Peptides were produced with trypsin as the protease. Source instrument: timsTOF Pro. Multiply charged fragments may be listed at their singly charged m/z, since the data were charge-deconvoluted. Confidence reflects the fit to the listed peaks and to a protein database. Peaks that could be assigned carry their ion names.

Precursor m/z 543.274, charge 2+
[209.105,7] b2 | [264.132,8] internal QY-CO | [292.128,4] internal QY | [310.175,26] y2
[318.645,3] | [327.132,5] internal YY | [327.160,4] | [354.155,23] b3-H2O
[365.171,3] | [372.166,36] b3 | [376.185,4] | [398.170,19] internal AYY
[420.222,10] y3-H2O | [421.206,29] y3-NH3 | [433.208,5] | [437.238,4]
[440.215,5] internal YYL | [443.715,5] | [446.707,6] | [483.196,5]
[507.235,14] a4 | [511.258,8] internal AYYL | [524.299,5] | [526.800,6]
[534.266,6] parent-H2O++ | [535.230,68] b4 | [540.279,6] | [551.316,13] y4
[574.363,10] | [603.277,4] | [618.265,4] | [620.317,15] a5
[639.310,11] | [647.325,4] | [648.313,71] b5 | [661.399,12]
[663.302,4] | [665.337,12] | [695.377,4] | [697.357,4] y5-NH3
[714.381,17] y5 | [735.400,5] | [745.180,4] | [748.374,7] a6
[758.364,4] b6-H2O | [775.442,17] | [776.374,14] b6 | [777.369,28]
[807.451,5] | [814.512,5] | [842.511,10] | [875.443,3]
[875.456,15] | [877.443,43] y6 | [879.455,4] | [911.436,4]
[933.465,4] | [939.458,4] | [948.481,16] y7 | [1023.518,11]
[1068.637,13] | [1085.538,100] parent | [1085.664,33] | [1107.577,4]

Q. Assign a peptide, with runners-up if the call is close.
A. {"HAYYLQYK": "99%"}

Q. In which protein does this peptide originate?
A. Superoxide dismutase [Mn], mitochondrial (Sod2, P09671), residues 187 to 194.

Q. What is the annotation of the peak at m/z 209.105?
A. m/z 209.105 is due to b2, that is, the first 2 residues (HA), charge 1+.

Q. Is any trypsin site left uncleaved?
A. None.